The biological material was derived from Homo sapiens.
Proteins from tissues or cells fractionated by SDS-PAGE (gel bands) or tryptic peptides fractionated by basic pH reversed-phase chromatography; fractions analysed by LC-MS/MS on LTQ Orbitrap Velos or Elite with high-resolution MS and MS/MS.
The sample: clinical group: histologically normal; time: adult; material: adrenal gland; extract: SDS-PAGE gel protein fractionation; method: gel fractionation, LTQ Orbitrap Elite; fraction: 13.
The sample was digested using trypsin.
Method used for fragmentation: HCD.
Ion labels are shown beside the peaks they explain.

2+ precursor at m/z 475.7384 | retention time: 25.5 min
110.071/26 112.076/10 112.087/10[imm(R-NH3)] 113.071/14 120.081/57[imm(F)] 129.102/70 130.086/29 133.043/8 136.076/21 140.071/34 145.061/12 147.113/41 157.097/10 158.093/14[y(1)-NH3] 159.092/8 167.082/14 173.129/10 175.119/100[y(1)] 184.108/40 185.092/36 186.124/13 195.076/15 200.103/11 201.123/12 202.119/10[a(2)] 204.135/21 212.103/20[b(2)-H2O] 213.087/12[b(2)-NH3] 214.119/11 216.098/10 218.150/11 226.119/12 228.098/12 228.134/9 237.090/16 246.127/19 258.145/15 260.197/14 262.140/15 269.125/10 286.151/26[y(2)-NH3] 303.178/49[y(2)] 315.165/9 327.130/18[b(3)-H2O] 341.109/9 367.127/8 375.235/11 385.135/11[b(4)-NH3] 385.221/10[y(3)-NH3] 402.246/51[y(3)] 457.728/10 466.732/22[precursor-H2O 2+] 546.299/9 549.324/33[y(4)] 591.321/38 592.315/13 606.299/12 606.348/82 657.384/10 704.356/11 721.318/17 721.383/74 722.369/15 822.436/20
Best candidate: QTN(deam)GFVQR (90%); alternatively Q(deam)TNGFVQR (5%)
Modifications: deamidation on N3 | Formula: C40H63N13O14 | Intensity explained: 32% | Source protein: Methionine--tRNA ligase, mitochondrial (MARS2, Q96GW9) | Taxon: Homo sapiens | Neutral mass: 949.462 Da | Order not shown by the fragments: Q1-G4